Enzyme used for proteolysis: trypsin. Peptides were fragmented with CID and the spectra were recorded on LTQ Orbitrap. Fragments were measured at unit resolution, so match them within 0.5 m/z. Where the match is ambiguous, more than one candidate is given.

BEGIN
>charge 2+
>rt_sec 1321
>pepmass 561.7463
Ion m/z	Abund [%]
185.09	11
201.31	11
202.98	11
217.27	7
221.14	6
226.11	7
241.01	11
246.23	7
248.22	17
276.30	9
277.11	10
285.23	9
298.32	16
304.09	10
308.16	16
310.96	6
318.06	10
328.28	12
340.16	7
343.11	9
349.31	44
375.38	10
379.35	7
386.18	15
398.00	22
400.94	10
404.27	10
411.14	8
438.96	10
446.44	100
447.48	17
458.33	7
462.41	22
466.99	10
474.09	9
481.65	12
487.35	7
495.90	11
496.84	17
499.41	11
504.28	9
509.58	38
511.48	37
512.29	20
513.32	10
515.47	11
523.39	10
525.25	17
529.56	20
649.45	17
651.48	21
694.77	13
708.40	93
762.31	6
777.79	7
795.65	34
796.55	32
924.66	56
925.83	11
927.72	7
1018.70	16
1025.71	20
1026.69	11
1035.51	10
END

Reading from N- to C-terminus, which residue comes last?
Arginine, written R.

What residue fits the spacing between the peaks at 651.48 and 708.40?
The step is 56.92; glycine (G) has residue mass 57.02 and matches it.

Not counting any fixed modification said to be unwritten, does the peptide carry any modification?
Yes. The peptide carries the following: carbamidomethylation on C7.

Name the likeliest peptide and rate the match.
PTESGSC(+57.02)SAAR
ID confidence: 0.99

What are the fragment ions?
{"328.28": "b3", "651.48": "y6", "708.40": "y7", "795.65": "y8", "924.66": "y9", "925.83": "y9 13C", "1025.71": "y10", "1026.69": "y10 13C"}